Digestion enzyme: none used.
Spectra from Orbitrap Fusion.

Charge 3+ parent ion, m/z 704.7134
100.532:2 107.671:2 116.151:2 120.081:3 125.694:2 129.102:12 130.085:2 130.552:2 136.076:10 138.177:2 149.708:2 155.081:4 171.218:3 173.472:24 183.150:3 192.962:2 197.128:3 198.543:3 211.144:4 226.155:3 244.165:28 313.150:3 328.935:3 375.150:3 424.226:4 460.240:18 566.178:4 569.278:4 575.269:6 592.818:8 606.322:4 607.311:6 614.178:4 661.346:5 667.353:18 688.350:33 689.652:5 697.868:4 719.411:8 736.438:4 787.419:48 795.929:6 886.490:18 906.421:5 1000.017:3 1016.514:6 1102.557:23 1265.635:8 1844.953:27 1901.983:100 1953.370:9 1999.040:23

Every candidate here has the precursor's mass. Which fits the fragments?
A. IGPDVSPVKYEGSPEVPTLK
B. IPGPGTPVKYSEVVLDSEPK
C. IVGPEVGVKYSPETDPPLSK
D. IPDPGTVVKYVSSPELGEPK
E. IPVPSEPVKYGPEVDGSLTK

B

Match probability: 0.99
Labelled peaks:
m/z 129.102: y1-H2O
m/z 130.085: y1-NH3
m/z 136.076: imm(Y)
m/z 155.081: PG internal
m/z 183.150: a2
m/z 197.128: PV internal
m/z 211.144: b2
m/z 226.155: y2-H2O
m/z 244.165: y2
m/z 313.150: GPGT internal
m/z 460.240: y4
m/z 575.269: y5
m/z 688.350: y6
m/z 719.411: b8
m/z 787.419: y7
m/z 886.490: y8
m/z 1000.017: y19++
m/z 1102.557: y10
m/z 1265.635: y11
m/z 1844.953: y17
m/z 1901.983: y18
m/z 1999.040: y19